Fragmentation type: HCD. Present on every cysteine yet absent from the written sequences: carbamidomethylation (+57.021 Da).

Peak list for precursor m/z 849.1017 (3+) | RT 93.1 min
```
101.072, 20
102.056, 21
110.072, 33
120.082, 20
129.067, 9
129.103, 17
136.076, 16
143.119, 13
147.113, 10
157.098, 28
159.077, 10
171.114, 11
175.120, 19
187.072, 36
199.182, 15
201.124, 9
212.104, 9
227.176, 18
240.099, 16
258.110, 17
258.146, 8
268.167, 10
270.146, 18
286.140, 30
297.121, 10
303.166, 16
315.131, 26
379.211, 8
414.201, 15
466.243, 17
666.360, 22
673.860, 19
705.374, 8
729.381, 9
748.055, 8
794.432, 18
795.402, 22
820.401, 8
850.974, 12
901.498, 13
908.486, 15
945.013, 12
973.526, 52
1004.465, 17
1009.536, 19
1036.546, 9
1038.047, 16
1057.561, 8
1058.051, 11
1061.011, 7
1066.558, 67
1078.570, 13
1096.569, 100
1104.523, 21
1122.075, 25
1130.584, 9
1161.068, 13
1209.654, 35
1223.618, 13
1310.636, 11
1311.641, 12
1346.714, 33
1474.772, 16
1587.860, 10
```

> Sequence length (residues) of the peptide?
Length: 23 residues.

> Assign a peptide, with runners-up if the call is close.
#1 VGEQGEGSTILQHISTLESIYQR, 0.99

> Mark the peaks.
{"Imm-Q": 101.072, "Imm-E": 102.056, "Imm-H": 110.072, "a2": 129.103, "Imm-Y": 136.076, "b2": 157.098, "internal GE-CO": 159.077, "y1": 175.120, "internal GE": 187.072, "internal IL-CO": 199.182, "internal IS": 201.124, "internal IL": 227.176, "internal EQ-H2O": 240.099, "internal EQ": 258.110, "a3": 258.146, "b3": 286.140, "internal GEQ-H2O": 297.121, "internal GEQ": 315.131, "internal LQH": 379.211, "b4": 414.201, "y3": 466.243, "y5": 666.360, "y11²⁺": 673.860, "y12-NH3²⁺": 729.381, "y13²⁺": 794.432, "y6": 795.402, "y14²⁺": 850.974, "y15²⁺": 901.498, "y7": 908.486, "y16²⁺": 945.013, "y17²⁺": 973.526, "y8": 1009.536, "y18²⁺": 1038.047, "y19-H2O²⁺": 1057.561, "y19-NH3²⁺": 1058.051, "y19²⁺": 1066.558, "y9": 1096.569, "b21²⁺": 1122.075, "y20²⁺": 1130.584, "y10": 1209.654, "y22²⁺": 1223.618, "y11": 1346.714, "y12": 1474.772, "y13": 1587.860}

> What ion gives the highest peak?
m/z 1096.569: y9, the last 9 residues (STLESIYQR), charge 1+.

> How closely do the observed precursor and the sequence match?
+0.5 ppm, based on a calculated m/z of 849.1013.